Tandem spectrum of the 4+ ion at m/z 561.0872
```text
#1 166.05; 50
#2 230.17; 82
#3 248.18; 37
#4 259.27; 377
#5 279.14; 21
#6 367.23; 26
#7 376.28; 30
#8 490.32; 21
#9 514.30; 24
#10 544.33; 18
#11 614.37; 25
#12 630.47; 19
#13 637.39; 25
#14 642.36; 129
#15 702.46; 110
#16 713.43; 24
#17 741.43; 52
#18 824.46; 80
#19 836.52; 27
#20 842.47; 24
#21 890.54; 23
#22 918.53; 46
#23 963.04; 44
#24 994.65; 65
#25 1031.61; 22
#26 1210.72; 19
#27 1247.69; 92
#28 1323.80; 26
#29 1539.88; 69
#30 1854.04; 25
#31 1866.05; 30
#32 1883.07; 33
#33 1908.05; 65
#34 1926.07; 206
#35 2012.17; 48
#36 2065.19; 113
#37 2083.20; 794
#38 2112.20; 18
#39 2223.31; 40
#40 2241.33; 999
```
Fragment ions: 376.28 -> y1; 490.32 -> y2; 637.39 -> y3; 994.65 -> y4; 1210.72 -> y6; 1323.80 -> y7; 1539.88 -> y9; 702.46 -> b2; 918.53 -> b4; 1031.61 -> b5; 1247.69 -> b7; 1866.05 -> b10; 890.54 -> a4; 2241.33 -> precursor; 230.17 -> intact tag
Best match: [+229.1629]-K[+229.1629]DSELTDK[+229.1629]FNK[+229.1629]
Estimated probability: 90%
Not ruled out: -
Modified residues: a TMT 6/10/11-plex tag on the N-terminus, a TMT 6/10/11-plex tag on K1, a TMT 6/10/11-plex tag on K8 and a TMT 6/10/11-plex tag on K11
Chemical formula: C89[13C]16H173N19[15N]4O29
Calculated mass: 2240.3188 Da
Precursor mass error: +0.4 ppm
Matched intensity: 42%
Cleavages seen: 7 of 10
From protein: Arginine-binding extracellular protein ArtP (artP, P54535)
Position in protein: 222-232
Species: Bacillus subtilis
Precursor neutral mass: 2240.320 Da

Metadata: The sample is from Bacillus subtilis PY79. Sample details: strain: PY79; material: mature spores; extract: high pH reversed-phase peptide fraction; fraction: 6. The protease here was trypsin. What were the spectra measured on? Orbitrap Fusion.